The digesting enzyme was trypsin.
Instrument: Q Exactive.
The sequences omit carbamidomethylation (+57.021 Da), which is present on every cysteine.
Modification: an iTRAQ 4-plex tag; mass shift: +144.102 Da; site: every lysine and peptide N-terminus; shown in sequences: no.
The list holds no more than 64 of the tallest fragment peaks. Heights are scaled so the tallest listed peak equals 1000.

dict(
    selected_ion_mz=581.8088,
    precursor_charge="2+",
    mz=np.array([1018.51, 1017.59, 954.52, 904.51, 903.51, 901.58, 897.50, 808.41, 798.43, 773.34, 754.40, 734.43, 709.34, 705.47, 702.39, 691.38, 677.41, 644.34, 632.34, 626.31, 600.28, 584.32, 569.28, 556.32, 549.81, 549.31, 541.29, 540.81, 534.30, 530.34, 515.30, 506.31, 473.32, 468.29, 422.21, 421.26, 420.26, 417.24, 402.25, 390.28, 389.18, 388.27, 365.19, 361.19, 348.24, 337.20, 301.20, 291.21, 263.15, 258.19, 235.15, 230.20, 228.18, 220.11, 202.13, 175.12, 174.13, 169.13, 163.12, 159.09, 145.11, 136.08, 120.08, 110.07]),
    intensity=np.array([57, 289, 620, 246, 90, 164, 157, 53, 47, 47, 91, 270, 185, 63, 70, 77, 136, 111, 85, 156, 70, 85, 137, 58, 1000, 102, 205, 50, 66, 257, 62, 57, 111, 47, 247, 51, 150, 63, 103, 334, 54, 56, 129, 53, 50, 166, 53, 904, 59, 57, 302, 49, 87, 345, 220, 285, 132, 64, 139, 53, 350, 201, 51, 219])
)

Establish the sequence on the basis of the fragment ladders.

The precursor sits at m/z 581.8088 with charge 2+, so the neutral mass is 1161.603 Da.

From a start of water plus a proton (19.018), the y ions read from the C-terminal end:
y1 291.21: +272.19 = K(+144.10)
y2 390.28: +99.07 = V
y? 798.43: +408.15 = a stretch of undetermined residues
Delta mass, final y ion to intact peptide (MH+): 364.18 = a mass that would fit G + Y, after taking off the terminal +144.10

b-ion series, N-terminus onward, starting at 1.007 (a proton):
b1 202.13: +201.12 = G with the terminal +144.10
b2 365.19: +163.06 = Y
b3 422.21: +57.02 = G
b4 569.28: +147.07 = F
b5 626.31: +57.03 = G
b6 773.34: +147.03 = M(+15.99)
MH+ less water exceeds the last b ion by 371.26, corresponding to a mass that would fit K(+144.10) + V

The match is the peptide GYGFGM[+15.9949]VK. Its calculated mass is 1161.610 Da.

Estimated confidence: 0.99
Peaks accounted for:
mz,ion
291.21,y1
390.28,y2
798.43,y6
202.13,b1
365.19,b2
422.21,b3
569.28,b4
626.31,b5
773.34,b6
473.32,y3-CH4SO
530.34,y4-CH4SO
677.41,y5-CH4SO
734.43,y6-CH4SO
897.50,y7-CH4SO
709.34,b6-CH4SO
808.41,b7-CH4SO
174.13,a1
337.20,a2
541.29,a4
549.81,precursor-CH4SO++
120.08,imm. F
136.08,imm. Y
145.11,tag ion